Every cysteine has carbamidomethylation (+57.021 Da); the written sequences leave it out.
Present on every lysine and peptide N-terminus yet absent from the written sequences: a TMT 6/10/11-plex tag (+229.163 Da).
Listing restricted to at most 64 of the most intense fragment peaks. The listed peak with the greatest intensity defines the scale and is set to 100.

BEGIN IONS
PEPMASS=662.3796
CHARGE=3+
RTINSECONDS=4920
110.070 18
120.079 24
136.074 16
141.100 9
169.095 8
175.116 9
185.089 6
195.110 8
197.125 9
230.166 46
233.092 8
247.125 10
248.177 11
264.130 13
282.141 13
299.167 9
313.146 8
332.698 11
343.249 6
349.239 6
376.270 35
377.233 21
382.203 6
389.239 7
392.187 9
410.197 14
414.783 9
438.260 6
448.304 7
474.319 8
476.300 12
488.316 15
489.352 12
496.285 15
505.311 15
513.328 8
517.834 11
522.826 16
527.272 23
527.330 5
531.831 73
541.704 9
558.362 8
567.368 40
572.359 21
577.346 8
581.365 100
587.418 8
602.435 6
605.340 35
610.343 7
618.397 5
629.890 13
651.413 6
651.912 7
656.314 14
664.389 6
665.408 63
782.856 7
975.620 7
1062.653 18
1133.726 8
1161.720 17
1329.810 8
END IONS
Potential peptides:
  KIQFSVPAPPSQLD [0.99]
Theoretical neutral mass: 1984.1399 Da
Precursor error: -11.5 ppm
From protein: Protein phosphatase 1 regulatory subunit 1B (Ppp1r1b, Q60829)
Residues: 8-21
Organism: Mus musculus
Neutral mass: 1984.117 Da
Specificity: one end was not made by the enzyme
Fragment matches: y2 +LD 247.125, y6 656.314, b1 +K 587.418, b3 2+ +IQ 414.783, b4 +F 975.620, b4 2+ 488.316, b5 +S 1062.653, b5 2+ 531.831, b6 +V 1161.720, b6 2+ 581.365, b7 2+ +P 629.890, b8 +A 1329.810, b8 2+ 665.408, b5-H2O 2+ 522.826, b6-H2O 2+ 572.359, a6 1133.726, PA-CO internal 141.100, PA internal 169.095, PS internal 185.089, PP internal 195.110, VP internal 197.125, PPS-H2O internal 264.130, PPS internal 282.141, PSQ internal 313.146, PPSQ internal 410.197, imm(F) 120.079, tag ion 230.166

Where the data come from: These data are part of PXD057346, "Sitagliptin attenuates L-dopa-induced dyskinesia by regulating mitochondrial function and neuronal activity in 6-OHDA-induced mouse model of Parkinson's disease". Species sampled: Mus musculus. Sample details: run type: fraction series; material: striatum; mixed conditions: vehicle + L-dopa and sitagliptin + L-dopa; fraction: fraction 01. Digestion of the proteins employed trypsin. Instrument: Orbitrap Exploris 240; fragmentation: HCD.